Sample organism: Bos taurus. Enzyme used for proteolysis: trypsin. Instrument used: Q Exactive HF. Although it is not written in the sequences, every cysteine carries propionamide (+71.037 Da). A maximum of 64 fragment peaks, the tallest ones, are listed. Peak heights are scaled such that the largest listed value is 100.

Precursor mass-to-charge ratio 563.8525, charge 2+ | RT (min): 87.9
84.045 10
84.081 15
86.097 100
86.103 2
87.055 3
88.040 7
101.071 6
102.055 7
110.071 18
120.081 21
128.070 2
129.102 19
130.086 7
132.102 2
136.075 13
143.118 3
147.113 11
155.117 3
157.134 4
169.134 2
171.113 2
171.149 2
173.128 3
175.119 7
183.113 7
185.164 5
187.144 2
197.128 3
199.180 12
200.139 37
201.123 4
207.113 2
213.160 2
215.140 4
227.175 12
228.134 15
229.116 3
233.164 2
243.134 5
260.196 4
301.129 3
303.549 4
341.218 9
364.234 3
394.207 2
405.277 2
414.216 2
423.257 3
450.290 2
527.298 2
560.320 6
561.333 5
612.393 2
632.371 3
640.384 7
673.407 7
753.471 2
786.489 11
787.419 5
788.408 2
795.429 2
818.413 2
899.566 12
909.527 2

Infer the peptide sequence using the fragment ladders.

The precursor's neutral mass is 1125.690 Da, given m/z 563.8525 and charge 2+.

y ions read from the C-terminal end; the starting point is water plus a proton (19.018):
y1 147.113: +128.095 = K
y2 260.196: +113.083 = L/I
y3 423.257: +163.061 = Y
y4 560.320: +137.063 = H
y5 673.407: +113.087 = L/I
y6 786.489: +113.082 = L/I
y7 899.566: +113.077 = L/I
Final y -> MH+: 227.13 = a mass that would fit A + R, or L/I + N, or Q + V

b ions: N-terminus first, starting mass one proton (1.007):
b2 228.134: +227.127 = a mass that would fit A + R, or L/I + N, or Q + V
b3 341.218: +113.084 = L/I

From these steps alone: [227.127 Da]LLLHYLK. Read L as L or I.

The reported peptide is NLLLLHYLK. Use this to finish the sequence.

Gap 227.127 -> NL (227.127)
The peptide's calculated mass is 1125.691 Da.

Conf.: almost certain
Peak annotations:
84.081 → immonium K-NH3
86.097 → immonium L/I
87.055 → a1
110.071 → immonium H
129.102 → y1-H2O
130.086 → y1-NH3
136.075 → immonium Y
147.113 → y1
199.180 → internal-LL-CO
200.139 → a2
227.175 → internal-LL
228.134 → b2
260.196 → y2
301.129 → internal-HY
341.218 → b3
364.234 → internal-LLH
414.216 → internal-LHY
423.257 → y3
450.290 → y7²⁺
527.298 → internal-LLHY
560.320 → y4
673.407 → y5
786.489 → y6
899.566 → y7